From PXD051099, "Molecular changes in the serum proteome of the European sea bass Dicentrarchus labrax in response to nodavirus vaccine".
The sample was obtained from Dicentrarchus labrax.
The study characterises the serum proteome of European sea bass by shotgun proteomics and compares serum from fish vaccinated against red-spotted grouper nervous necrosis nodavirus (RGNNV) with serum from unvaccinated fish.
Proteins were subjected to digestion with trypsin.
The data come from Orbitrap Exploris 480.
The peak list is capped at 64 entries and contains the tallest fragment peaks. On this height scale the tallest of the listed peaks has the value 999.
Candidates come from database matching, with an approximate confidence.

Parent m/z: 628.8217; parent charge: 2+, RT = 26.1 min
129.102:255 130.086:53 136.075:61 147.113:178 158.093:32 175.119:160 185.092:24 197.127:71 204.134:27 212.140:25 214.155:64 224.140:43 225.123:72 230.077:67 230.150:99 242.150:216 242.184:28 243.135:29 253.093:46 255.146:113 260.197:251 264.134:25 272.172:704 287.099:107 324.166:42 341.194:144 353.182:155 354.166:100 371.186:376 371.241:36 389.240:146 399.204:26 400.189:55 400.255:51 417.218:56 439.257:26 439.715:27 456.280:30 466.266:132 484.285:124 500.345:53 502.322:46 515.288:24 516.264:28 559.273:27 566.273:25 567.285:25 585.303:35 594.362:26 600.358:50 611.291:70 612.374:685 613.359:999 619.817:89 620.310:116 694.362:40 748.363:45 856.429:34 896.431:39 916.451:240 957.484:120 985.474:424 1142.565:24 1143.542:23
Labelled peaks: 175.119: y1+, 272.172: y2+, 748.363: y6+, 916.451: y8+, 185.092: b2+, 341.194: b3+, 255.146: b5++, 856.429: b8+, 985.474: b9+, 158.093: y1-NH3+, 1142.565: y10-NH3+, 324.166: b3-NH3+, 957.484: a9+, 619.817: precursor-H2O++, 620.310: precursor-NH3++, 353.182: int. PAPS, 136.075: immonium Y
Interpretation: PSRPAPSYEPR
Match probability: 99%
Formula: C55H85N17O17
Theoretical neutral mass: 1255.6309 Da
Mass error: -1.7 ppm
Intensity explained: 33%
Bonds covered: 6 of 10
Taxon: Dicentrarchus labrax
Neutral mass: 1255.629 Da
Cleavage: one end was not made by the enzyme
Residues the ladder does not order: P1-S2, P4-A5, P6-Y8